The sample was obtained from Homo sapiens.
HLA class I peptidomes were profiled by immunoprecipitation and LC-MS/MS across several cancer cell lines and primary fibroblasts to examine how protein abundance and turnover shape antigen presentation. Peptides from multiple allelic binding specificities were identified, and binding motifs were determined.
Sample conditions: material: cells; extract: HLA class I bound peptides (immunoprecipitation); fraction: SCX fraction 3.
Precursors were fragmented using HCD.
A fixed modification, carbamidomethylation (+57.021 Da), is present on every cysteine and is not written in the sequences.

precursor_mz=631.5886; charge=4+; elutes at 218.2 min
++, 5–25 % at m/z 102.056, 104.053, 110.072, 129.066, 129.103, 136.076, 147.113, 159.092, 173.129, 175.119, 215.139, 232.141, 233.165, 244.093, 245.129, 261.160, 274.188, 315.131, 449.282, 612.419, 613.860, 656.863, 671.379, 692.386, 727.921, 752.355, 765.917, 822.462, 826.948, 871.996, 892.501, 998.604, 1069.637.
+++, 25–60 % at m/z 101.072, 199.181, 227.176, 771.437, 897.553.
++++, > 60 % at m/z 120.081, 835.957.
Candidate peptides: {"GAGSYTIMVLFADQATPTSPIRVK": "fairly high"}
Modified residues: none
Mass error: +2.0 ppm
Cleavages seen: 11 of 23
Protein's organism: Homo sapiens
Precursor neutral mass: 2522.325 Da
Stretches of unproven order: G1-A2, G3-M8, D13-Q14, P17-S19, P20-V23
Fragment matches: Imm-F (120.081) | y8+ (897.553) | a2+ (101.072) | y14++ (765.917) | Imm-Y (136.076) | y1-H2O+ (129.103) | Imm-M (104.053) | b2+ (129.066) | y15++ (822.462) | internal-TI (215.139) | y13++ (692.386) | y9+ (998.604) | y8++ (449.282) | internal-ADQ (315.131) | y5+ (612.419) | internal-LF-CO (233.165) | internal-DQ (244.093) | y10+ (1069.637) | y12++ (656.863) | y1+ (147.113) | internal-LF (261.160) | y16++ (871.996)